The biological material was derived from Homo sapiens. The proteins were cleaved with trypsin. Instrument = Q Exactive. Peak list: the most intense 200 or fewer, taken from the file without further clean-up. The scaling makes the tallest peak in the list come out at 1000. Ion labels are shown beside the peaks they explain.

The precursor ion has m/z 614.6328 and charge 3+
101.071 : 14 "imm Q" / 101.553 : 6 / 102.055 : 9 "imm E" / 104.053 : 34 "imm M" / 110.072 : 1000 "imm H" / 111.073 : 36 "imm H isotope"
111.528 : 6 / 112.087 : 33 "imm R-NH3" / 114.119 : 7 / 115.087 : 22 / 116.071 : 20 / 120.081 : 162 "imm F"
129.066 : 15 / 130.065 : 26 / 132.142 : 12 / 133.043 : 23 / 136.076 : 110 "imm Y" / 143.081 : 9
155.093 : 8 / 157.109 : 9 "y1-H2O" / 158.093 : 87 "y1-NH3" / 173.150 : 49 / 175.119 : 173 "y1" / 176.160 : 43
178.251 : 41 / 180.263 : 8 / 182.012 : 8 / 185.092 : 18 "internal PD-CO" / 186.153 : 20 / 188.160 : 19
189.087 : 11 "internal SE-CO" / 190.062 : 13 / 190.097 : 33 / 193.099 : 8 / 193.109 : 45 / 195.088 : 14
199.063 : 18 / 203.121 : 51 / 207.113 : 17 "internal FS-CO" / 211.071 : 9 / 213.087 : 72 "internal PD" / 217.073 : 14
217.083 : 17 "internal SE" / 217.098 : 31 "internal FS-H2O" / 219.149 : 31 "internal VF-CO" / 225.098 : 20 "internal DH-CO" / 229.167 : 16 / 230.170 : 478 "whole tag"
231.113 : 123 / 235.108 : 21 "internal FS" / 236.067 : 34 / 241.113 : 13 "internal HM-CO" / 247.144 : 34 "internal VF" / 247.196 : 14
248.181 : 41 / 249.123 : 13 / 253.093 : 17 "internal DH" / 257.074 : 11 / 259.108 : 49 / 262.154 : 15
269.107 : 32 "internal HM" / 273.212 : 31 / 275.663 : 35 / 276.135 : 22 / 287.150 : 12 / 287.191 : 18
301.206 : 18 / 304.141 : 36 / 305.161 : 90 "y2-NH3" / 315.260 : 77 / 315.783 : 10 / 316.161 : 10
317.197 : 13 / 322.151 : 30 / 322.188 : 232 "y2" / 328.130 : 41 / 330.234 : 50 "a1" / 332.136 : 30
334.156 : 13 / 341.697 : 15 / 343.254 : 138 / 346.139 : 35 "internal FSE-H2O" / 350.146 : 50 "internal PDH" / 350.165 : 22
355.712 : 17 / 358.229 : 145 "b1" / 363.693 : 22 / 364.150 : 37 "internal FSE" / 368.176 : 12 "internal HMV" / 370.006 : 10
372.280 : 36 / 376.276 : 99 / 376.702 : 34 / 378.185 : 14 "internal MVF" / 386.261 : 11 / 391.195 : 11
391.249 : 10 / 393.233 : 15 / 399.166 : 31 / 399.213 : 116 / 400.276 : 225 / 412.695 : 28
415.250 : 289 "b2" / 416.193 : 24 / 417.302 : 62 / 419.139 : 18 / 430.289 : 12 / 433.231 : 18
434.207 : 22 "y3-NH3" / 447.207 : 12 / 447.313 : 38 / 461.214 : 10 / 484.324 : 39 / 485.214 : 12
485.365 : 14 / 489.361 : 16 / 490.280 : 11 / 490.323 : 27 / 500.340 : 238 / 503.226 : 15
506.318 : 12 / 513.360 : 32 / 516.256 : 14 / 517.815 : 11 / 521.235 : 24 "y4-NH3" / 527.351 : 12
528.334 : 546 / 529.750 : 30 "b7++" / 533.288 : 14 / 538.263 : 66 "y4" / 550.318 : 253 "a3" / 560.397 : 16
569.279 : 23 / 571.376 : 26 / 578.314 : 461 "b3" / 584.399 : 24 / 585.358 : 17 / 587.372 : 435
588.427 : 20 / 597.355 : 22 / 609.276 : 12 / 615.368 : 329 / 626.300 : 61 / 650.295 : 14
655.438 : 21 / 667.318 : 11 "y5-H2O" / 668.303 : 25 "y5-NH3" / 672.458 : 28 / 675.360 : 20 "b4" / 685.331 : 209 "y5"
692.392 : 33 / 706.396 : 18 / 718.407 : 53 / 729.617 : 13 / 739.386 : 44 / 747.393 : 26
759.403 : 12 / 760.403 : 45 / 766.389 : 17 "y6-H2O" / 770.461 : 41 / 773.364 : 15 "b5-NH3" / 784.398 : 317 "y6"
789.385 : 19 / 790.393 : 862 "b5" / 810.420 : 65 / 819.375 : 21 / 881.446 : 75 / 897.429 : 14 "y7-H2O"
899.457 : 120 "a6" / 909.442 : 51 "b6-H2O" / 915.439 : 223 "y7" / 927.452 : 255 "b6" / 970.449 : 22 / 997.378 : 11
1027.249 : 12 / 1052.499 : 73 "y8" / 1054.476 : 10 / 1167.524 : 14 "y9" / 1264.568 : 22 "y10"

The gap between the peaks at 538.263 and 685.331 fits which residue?
The difference is 147.068, which corresponds to phenylalanine (F), residue mass 147.068.

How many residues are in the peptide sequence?
It has 13 residues.

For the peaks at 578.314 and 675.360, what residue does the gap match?
The separation is 97.046, consistent with proline (P) at residue mass 97.053.

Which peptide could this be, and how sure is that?
[TMT6plex]-QGYPDHMVFSEFR, 0.99

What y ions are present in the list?
y1, y2, y4, y5, y6, y7, y8, y9 and y10.